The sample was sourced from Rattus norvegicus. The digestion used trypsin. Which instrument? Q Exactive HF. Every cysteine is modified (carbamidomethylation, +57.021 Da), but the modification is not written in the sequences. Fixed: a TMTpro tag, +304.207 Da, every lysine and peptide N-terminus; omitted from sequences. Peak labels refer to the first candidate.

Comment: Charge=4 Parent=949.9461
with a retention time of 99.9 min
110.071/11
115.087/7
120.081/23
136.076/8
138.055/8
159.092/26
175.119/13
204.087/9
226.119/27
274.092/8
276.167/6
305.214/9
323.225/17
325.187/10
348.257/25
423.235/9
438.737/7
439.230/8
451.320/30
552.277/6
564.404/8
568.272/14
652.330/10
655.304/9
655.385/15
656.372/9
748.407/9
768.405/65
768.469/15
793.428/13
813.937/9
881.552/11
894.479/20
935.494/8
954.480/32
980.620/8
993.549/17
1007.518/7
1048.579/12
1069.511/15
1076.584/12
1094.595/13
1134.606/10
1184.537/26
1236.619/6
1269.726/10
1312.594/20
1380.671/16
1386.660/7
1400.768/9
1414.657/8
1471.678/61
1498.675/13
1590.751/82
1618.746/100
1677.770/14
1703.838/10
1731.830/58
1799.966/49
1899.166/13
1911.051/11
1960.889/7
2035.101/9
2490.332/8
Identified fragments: y1 +R 175.119; y2 +T 276.167; y3 +F 423.235; y6 +PTF 768.405; y7 +W 954.480; y8 +D 1069.511; y9 +D 1184.537; y10 +Q 1312.594; y11 +W 1498.675; b3 +FGF 656.372; b4 +H 793.428; b5 +T 894.479; b6 +V 993.549; b7 +T 1094.595; b9 +CC 1414.657; b10 +G 1471.678; b11 +F 1618.746; b12 +I 1731.830; b5-H2O 2+ 438.737; b7-H2O 1076.584; b8-H2O 1236.619; a9 1386.660; a11 1590.751; a12 1703.838; int. PQ 226.119; int. PQV 325.187; int. HTVT 439.230; int. PQVNE 568.272; imm(H) 110.071; imm(F) 120.081; imm(W) 159.092; intact tag 305.214
Likeliest peptide: FGFHTVTCCGFIPQVNEWQDDWPTFFTR
Reliability: 99%
Next best: none found
Chemical formula: C170[13C]7H243N41[15N]2O47S2; Calculated mass: 3795.7563 Da; Precursor error: -0.3 ppm; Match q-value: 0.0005; Organism: Rattus norvegicus; Stretches of unproven order: F1-F3, P13-E17, P23-F25